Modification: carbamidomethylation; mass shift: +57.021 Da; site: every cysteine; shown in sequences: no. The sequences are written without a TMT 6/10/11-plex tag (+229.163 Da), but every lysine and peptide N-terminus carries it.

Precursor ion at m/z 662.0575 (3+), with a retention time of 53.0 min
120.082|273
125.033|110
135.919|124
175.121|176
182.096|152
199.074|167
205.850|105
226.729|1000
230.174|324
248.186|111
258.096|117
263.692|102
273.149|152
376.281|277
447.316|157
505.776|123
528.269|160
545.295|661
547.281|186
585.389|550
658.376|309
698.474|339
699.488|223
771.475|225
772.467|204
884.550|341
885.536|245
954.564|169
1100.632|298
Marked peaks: 175.121 is y1 +R | 545.295 is y4 +PCI | 273.149 is y4(2+) | 658.376 is y5 +I | 771.475 is y6 +L | 585.389 is b3 +IIE | 698.474 is b4 +I | 884.550 is b6 +AD | 1100.632 is b8 +SE | 528.269 is y4-17 | 258.096 is internal-PC | 230.174 is cleaved tag | 699.488 is b4 isotope | 772.467 is y6 isotope
What it could be:
* IIEIADSELLIPCIR, probability 99%
Mods: only the fixed ones; Formula: C86[13C]4H155N20[15N]O26S; Calculated mass: 1983.1277 Da; Precursor error: +11.5 ppm; Intensity explained: 55%; Measured neutral mass: 1983.151 Da; Residues the ladder does not order: I1-E3, A5-D6, S7-E8, P12-I14

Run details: Sampled organism(s): Arabidopsis thaliana. Recorded for this sample: material: whole seedlings. Proteins were subjected to digestion with trypsin. For these measurements the instrument was Q Exactive and fragmentation was done by HCD.